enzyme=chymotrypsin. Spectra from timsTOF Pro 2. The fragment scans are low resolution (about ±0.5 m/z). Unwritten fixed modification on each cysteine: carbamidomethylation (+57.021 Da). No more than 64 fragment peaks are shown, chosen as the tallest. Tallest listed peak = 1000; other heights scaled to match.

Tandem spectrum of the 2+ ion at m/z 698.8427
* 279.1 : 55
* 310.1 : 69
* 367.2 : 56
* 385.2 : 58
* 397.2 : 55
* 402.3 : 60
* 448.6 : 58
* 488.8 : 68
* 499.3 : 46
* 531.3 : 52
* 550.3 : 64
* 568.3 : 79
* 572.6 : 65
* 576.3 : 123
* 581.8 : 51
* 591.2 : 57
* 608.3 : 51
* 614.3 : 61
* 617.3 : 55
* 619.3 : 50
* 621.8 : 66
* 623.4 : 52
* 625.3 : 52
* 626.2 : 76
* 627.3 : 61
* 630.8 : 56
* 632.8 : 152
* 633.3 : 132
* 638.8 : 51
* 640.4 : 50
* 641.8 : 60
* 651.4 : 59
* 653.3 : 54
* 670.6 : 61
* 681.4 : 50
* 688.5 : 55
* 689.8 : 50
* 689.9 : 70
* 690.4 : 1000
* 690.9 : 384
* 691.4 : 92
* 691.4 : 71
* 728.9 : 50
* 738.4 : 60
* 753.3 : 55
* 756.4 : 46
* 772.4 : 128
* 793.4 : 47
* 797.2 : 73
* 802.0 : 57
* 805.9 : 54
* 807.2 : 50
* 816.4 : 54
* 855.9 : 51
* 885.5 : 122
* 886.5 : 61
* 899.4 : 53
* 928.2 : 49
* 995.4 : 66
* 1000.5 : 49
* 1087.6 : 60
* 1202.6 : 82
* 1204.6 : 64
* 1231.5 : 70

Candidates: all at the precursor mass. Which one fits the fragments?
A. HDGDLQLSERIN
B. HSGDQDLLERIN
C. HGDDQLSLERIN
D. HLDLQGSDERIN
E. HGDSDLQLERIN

Candidate E: HGDSDLQLERIN. Compare the matched b and y ions: 9 for A, 10 for B, 10 for C, 7 for D and 15 for E.

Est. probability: 99%
Assigned peaks:
310.1: b3
385.2: y3-NH3
397.2: b4
402.3: y3
531.3: y4
576.3: b10^2
625.3: b6
632.8: b11^2
689.9: prec-H2O^2
753.3: b7
772.4: y6
885.5: y7
886.5: y7 iso1
995.4: b9
1000.5: y8
1087.6: y9
1202.6: y10